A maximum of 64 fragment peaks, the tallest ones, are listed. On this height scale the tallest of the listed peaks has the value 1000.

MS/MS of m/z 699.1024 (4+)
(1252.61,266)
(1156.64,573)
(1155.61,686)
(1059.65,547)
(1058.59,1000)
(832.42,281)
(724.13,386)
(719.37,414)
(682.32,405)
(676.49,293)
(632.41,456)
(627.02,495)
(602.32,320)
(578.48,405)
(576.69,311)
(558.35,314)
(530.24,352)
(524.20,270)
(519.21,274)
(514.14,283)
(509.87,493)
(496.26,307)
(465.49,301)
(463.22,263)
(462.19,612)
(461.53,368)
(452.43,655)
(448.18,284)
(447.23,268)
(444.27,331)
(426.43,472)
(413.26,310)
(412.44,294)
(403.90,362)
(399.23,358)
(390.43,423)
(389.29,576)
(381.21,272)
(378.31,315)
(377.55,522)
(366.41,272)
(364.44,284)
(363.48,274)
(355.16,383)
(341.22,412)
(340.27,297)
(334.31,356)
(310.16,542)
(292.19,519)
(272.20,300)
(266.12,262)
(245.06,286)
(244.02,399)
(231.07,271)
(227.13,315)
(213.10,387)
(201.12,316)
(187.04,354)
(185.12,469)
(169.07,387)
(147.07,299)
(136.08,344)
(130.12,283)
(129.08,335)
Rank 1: no confident match
Neutral mass: 2792.380 Da

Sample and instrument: Sample organism: Mus musculus. Spectra were acquired on Orbitrap Fusion Lumos. MS2 resolution: low (0.5 m/z tolerance).